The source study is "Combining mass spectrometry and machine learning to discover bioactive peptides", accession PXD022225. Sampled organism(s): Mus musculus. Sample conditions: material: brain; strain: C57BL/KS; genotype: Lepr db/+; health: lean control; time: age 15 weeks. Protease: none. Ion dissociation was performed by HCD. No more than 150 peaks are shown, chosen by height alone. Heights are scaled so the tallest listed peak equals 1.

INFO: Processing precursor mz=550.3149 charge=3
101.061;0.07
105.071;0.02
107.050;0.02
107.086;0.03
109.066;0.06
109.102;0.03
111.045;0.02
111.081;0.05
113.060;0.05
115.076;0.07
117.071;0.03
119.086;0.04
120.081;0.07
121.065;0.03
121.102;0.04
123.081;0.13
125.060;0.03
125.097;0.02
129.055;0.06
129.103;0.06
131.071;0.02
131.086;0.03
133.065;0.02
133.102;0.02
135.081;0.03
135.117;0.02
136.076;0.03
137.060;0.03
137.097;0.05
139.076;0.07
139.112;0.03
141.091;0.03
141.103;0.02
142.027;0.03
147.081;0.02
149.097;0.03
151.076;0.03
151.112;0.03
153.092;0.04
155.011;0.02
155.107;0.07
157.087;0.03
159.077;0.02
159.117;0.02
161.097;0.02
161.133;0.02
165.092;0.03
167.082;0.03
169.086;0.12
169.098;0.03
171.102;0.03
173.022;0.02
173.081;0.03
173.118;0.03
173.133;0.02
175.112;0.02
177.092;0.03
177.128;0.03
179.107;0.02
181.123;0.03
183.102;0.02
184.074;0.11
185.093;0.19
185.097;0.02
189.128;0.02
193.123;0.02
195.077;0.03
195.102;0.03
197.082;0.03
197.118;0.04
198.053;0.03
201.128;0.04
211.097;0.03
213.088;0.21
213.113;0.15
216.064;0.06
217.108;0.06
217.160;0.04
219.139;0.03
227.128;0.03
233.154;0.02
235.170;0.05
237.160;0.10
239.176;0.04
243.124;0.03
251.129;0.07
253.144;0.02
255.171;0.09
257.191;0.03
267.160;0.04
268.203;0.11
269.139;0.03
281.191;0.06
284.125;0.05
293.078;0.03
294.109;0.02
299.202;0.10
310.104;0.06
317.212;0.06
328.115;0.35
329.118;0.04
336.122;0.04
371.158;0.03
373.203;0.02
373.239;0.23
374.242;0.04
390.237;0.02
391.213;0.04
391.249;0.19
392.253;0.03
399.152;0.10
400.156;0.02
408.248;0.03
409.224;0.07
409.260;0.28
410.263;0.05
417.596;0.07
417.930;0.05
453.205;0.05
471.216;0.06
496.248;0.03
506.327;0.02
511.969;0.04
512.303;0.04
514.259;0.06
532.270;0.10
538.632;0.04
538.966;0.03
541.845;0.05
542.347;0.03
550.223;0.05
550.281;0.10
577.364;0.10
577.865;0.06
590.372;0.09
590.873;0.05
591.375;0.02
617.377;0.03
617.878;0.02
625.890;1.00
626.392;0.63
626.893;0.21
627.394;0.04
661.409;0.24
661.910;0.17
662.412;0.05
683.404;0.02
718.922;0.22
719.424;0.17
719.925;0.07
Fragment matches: 506.327 y9++; 541.845 y10++ +A; 577.364 y11++ +A; 625.890 y12++ +P; 661.409 y13++ +A; 718.922 y14++ +D; 511.969 y15+++ +P; 213.088 b2+ +DP; 328.115 b3+ +D; 399.152 b4+ +A; 617.377 y12-NH3++; 195.077 b2-H2O+; 310.104 b3-H2O+; 185.093 a2+; 371.158 a4+; 284.125 internal PDA; 329.118 b3+ isotope; 400.156 b4+ isotope; 512.303 y15+++ isotope; 542.347 y10++ isotope; 577.865 y11++ isotope; 617.878 y12-NH3++ isotope; 626.392 y12++ isotope; 626.893 y12++ 2nd isotope; 627.394 y12++ 3rd isotope; 661.910 y13++ isotope; 662.412 y13++ 2nd isotope; 719.424 y14++ isotope; 719.925 y14++ 2nd isotope
Best candidate: DPDAPAAQLARALLRA
Est. probability: 0.90
Modified residues: none
Molecular formula: C71H121N23O22
Precursor error: +10.4 ppm
Share of listed intensity explained: 43%
Backbone bonds with an ion: 7 of 15
Species: Mus musculus
Order not shown by the fragments: Q8-A16